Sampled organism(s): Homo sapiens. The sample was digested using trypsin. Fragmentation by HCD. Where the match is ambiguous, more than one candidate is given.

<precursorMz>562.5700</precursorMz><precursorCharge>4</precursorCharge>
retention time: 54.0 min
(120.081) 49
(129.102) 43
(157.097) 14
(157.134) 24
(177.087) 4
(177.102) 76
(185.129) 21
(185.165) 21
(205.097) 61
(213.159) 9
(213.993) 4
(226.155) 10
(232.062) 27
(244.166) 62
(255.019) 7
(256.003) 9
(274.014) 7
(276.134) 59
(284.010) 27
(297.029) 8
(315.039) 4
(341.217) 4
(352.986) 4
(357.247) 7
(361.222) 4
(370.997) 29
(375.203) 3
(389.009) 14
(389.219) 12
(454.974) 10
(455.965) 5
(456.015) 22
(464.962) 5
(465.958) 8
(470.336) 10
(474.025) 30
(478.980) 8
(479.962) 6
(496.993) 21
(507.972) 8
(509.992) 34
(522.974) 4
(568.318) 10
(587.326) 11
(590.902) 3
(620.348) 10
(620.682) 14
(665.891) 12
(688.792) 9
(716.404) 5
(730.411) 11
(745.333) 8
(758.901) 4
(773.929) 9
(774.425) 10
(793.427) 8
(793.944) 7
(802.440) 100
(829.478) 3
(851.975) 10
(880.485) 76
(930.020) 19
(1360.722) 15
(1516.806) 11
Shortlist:
  GFALVGVGSEASSKKLMDLLPK [90%]
Modified residues: none | Molecular formula: C101H171N25O30S | Monoisotopic mass: 2246.2344 Da | Precursor mass error: +7.3 ppm | Intensity explained: 68% | Protein match: Cleavage and polyadenylation specificity factor subunit 6 (CPSF6, Q16630) | Location: 125-146 | Measured neutral mass: 2246.251 Da | Order not fixed by the main ion series: G1-F2, A11-K15, M17-D18, P21-K22
Marked peaks: 802.44: y15²⁺; 177.10: a2; 880.49: y17²⁺; 244.17: y2; 205.10: b2; 276.13: b3; 120.08: F immonium; 129.10: y1-H2O; 157.13: internal-AL-CO; 185.13: internal-AL; 185.17: internal-LV-CO; 930.02: y18²⁺; 157.10: internal-VG; 620.68: y18³⁺ isotope; 389.22: b4; 665.89: y12²⁺; 587.33: y17³⁺; 730.41: y13²⁺; 774.43: y14²⁺ isotope; 851.98: y16²⁺; 620.35: y18³⁺; 470.34: y4; 568.32: y16³⁺; 226.16: y2-H2O; 773.93: y14²⁺; 213.16: internal-LV; 357.25: y3; 716.40: y6; 341.22: internal-ALVG; 361.22: a4; 829.48: y7